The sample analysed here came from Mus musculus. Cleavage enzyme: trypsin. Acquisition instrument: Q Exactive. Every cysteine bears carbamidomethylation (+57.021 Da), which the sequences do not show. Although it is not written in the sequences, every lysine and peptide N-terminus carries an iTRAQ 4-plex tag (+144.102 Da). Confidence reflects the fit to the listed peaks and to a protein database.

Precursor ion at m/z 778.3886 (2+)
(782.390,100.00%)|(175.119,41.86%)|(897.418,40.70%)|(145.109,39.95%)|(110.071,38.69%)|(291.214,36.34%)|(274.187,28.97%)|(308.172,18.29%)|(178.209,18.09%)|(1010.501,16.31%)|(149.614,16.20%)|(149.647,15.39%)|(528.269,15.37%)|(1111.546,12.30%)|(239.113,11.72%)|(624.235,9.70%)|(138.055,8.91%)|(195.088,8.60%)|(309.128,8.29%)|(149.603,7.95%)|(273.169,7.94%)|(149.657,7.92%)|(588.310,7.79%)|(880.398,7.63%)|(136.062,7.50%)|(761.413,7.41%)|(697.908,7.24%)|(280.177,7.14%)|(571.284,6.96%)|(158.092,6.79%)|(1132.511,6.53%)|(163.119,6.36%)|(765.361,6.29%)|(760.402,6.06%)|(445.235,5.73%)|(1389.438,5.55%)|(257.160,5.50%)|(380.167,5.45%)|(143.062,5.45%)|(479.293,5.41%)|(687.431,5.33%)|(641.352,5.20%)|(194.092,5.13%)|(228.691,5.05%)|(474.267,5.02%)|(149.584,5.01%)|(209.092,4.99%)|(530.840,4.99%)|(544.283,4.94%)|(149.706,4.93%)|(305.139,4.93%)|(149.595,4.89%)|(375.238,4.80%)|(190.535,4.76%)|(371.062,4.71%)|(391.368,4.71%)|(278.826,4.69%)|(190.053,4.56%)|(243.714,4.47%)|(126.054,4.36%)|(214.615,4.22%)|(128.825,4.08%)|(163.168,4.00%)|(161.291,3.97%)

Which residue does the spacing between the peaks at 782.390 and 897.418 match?
The gap comes to 115.028. The residue that fits is asparagine (N) with deamidation, residue mass 115.027.

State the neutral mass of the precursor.
Using (m/z − 1.00728) × 2, the mass is 1554.763 Da.

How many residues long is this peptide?
Length: 12 residues.

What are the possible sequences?
* YHTIN(+0.98)GHNAEVR: very high

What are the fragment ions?
- y(1), 175.119
- y(2), 274.187
- y(4), 474.267
- y(5), 588.310
- y(7), 782.390
- y(8), 897.418
- y(9), 1010.501
- y(10), 1111.546
- b(1), 308.172
- b(2), 445.235
- y(1)-NH3, 158.092
- y(2)-NH3, 257.160
- y(5)-NH3, 571.284
- y(7)-NH3, 765.361
- y(8)-NH3, 880.398
- b(3)-H2O, 528.269
- b(4)-H2O, 641.352
- a(1), 280.177
- int. GH, 195.088
- int. HT, 239.113
- int. GHN, 309.128
- int. GHNA, 380.167
- imm H, 110.071
- tag ion, 145.109

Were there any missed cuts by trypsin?
None were missed.

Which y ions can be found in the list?
y1, y2, y4, y5, y7, y8, y9 and y10.